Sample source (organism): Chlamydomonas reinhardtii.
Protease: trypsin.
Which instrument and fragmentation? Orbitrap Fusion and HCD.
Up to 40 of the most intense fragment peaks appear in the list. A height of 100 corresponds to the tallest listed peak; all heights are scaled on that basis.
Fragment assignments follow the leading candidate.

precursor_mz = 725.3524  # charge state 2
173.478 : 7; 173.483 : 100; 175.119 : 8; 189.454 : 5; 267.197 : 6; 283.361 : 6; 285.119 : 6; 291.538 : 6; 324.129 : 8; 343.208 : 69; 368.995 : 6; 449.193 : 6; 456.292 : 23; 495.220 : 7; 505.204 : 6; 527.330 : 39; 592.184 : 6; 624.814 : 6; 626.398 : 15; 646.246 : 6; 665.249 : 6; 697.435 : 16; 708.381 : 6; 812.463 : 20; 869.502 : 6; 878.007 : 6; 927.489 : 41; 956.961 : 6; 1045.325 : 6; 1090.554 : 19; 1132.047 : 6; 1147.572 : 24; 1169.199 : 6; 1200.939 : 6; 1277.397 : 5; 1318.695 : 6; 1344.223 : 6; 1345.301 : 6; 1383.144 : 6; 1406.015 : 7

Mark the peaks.
y1 175.119
b4-H2O 285.119
y3 343.208
y4 456.292
b6-H2O 505.204
y5 527.330
y12^2+ 624.814
y6 626.398
y7 697.435
y8 812.463
y9 927.489
y10 1090.554
y11 1147.572

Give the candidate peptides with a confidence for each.
GGSTGYDN[+0.9840]AVALPAR
Conf.: almost certain, 99%
Close rivals: -

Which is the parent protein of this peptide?
Oxygen-evolving enhancer protein 1, chloroplastic (PSBO, P12853), residues 209 to 223 (not unique: other genes encoding it, 1).

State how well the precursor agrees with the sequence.
Calculated m/z: 725.3521; error: +0.5 ppm.